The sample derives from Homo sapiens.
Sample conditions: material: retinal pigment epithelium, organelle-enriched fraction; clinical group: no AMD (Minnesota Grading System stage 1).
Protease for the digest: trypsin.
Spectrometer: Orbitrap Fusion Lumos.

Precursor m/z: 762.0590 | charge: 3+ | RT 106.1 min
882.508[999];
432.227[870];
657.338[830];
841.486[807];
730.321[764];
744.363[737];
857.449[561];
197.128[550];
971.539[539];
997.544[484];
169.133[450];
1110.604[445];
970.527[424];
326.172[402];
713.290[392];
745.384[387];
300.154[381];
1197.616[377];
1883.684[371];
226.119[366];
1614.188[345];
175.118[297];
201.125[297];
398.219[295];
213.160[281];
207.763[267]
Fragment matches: 432.227: y4, 657.338: y6, 713.290: b6-17, 730.321: b6, 744.363: y7, 857.449: y8, 970.527: y9
Top candidate: QLC(+57.02)EQAPSTSVLLLSPQPMGK
Est. probability: 90%
Mass error: -2.2 ppm; Order not shown by the fragments: Q1-A6, P7-L12, P16-Q17, P18-K21